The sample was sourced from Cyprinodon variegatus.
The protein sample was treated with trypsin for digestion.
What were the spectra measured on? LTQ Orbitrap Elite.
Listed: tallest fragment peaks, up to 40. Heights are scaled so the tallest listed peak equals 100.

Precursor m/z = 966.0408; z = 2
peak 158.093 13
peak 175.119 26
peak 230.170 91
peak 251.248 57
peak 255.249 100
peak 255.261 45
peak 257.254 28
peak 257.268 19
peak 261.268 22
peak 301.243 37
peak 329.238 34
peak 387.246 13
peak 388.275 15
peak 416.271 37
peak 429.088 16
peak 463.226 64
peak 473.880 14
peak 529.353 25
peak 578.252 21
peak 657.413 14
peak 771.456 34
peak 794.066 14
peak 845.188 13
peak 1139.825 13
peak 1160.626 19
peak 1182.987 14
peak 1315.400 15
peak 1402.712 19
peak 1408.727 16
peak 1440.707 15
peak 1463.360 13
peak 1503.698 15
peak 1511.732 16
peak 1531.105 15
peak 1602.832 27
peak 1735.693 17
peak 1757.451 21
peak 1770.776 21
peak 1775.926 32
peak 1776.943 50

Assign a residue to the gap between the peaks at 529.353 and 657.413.
Observed 128.060, residue mass 128.059, matched to glutamine (Q).

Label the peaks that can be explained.
y1 = 175.119, y4 = 463.226, y5 = 578.252, y11 = 1160.626, y15 = 1602.832, b1 = 329.238, b2 = 416.271, b3 = 529.353, b4 = 657.413, b5 = 771.456, y1-NH3 = 158.093, a1 = 301.243, a2 = 388.275, cleaved tag = 230.170

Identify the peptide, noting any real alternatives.
(tmt)-VSLQNLGLSLVDNSSR (99%)

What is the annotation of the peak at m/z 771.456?
The signal at m/z 771.456 is annotated b5: the first 5 residues (VSLQN), charge 1+.

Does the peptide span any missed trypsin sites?
None were missed.

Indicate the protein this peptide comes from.
Vacuolar protein sorting 13 homolog C (A0A3Q2C937), residues 2170 to 2185 (other genes whose proteins hold it: 9).

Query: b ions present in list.
b1, b2, b3, b4 and b5.